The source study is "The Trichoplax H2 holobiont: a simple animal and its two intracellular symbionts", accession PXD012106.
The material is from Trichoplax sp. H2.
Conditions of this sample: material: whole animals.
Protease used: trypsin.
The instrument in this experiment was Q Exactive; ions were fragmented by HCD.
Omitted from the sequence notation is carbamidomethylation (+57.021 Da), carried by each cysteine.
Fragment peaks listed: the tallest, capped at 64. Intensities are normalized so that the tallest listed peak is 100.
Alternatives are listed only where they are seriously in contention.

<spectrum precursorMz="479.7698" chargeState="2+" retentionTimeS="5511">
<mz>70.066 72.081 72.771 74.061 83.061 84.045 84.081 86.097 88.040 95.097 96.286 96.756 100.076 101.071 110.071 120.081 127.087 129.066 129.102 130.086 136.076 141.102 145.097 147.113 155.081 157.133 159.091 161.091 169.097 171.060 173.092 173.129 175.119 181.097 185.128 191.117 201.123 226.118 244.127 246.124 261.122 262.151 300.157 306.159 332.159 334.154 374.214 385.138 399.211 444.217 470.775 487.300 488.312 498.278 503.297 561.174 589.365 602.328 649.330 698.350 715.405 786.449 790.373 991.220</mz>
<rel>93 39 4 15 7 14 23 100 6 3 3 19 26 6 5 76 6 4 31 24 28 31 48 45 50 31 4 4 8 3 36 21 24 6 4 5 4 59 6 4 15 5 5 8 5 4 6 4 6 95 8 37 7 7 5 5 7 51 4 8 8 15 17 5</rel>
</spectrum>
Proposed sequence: ATAIDLAQR
Confidence: 99%
Modifications: none; Monoisotopic mass: 957.5243 Da; Share of listed intensity explained: 39%; Bonds covered: 6 of 8; Precursor neutral mass: 957.525 Da; Order taken from the database: A1-T2, A7-Q8
Peak identities: 175.12 (y1), 374.21 (y3), 487.30 (y4), 602.33 (y5), 715.41 (y6), 786.45 (y7), 173.09 (b2), 244.13 (b3), 155.08 (b2-H2O), 226.12 (b3-H2O), 145.10 (a2), 300.16 (int AID), 74.06 (Imm-T), 84.05 (Imm-Q-NH3), 86.10 (Imm-L/I), 88.04 (Imm-D), 101.07 (Imm-Q)